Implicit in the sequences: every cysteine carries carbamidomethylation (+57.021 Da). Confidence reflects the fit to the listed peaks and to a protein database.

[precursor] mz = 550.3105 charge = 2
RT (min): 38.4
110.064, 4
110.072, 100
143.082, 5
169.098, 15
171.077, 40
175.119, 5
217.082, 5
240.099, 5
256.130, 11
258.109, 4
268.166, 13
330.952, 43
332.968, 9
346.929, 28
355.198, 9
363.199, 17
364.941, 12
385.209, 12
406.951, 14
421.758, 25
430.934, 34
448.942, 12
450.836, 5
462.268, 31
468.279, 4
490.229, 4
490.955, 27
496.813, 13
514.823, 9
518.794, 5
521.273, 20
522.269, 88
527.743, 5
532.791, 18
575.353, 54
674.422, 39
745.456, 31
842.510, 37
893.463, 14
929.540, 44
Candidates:
  [Acetyl]-QSPAVLVTSR | confident, 99%
From protein: HCLS1-binding protein 3 (HS1BP3, Q53T59); Protein positions: 2-11; Organism: Homo sapiens; Observed mass: 1098.606 Da; Residues whose order the peaks leave open: T8-S9
Fragment annotation: {"a1": 143.082, "b1": 171.077, "y1": 175.119, "b2-H2O": 240.099, "int SPA": 256.130, "b2": 258.109, "int PAV": 268.166, "int SPAV": 355.198, "y3": 363.199, "y8^2": 421.758, "y4": 462.268, "y5": 575.353, "y6": 674.422, "y7": 745.456, "y8": 842.510, "y9": 929.540}

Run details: Sample origin: Homo sapiens. The proteins had been digested by trypsin. The spectra were recorded with HCD fragmentation.